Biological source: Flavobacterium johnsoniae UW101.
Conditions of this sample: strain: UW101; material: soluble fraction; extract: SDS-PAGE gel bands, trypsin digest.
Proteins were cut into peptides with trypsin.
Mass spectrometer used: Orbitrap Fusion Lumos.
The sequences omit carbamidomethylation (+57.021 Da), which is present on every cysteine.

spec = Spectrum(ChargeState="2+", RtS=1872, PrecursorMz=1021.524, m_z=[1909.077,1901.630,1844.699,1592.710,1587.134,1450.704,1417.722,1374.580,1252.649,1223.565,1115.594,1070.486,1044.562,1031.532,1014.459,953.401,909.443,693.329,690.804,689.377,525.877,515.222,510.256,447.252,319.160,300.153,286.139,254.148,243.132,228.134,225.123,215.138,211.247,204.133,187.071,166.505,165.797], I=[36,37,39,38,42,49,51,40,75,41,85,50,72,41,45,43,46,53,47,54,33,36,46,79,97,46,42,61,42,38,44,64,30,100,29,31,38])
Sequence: ELGIDYVHANQLEIKDGK
Estimated probability: 99%
Next best: n/a
Modified residues: none; Chemical formula: C90H144N24O30; Monoisotopic mass: 2041.0480 Da; Backbone bonds with an ion: 9 of 17; Species: Flavobacterium johnsoniae; Neutral mass: 2041.033 Da
Explained peaks: 204.133 [y2]; 215.138 [a2]; 225.123 [b2-H2O]; 243.132 [b2]; 286.139 [int GID]; 300.153 [b3]; 319.160 [y3]; 447.252 [y4]; 510.256 [b5-H2O]; 515.222 [int DYVH]; 689.377 [y6]; 909.443 [b8-H2O]; 1044.562 [y9]; 1115.594 [y10]; 1223.565 [b11-NH3]; 1252.649 [y11]